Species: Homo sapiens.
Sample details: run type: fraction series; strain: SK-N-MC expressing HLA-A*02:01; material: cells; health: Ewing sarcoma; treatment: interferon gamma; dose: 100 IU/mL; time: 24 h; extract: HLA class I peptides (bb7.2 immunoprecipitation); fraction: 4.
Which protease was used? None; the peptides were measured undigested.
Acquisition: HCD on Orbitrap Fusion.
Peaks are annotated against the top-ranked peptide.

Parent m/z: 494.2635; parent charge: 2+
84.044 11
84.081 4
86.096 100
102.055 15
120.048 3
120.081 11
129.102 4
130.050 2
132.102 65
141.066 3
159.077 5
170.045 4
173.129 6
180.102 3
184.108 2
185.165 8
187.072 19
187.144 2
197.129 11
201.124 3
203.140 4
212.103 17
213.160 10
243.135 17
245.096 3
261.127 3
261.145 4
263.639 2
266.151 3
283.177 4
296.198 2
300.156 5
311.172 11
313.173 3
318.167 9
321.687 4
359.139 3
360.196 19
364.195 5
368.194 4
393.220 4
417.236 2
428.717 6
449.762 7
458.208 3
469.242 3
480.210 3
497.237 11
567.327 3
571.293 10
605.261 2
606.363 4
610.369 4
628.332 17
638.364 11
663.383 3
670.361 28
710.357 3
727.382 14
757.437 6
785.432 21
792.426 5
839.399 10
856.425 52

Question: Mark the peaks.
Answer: 86.10 = imm(L/I), 132.10 = y1, 856.43 = b8, 670.36 = b6, 187.07 = int. GE, 360.20 = b3, 243.14 = y2-H2O, 628.33 = y6, 212.10 = int. PN, 102.06 = imm(E), 727.38 = b7, 84.04 = imm(E-H2O), 497.24 = int. PNVGE, 311.17 = int. PNV, 839.40 = b8-NH3, 213.16 = b2, 571.29 = b5, 318.17 = y3, 185.17 = a2, 159.08 = int. GE-CO, 792.43 = b8-CH4SO, 300.16 = y3-H2O, 606.36 = b6-CH4SO, 368.19 = int. PNVG, 261.15 = y2, 245.10 = int. M[+15.9949]P, 261.13 = int. LM[+15.9949], 663.38 = b7-CH4SO, 710.36 = b7-NH3, 458.21 = int. M[+15.9949]PNV, 359.14 = int. M[+15.9949]PN, 184.11 = int. PN-CO, 296.20 = b3-CH4SO, 417.24 = y4

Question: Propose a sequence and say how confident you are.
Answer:
1) VLM[+15.9949]PNVGEI 0.99

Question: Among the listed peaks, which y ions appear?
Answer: y1, y2, y3, y4 and y6.

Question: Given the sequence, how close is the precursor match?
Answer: The calculated value is m/z 494.2626, and the resulting error is +1.8 ppm.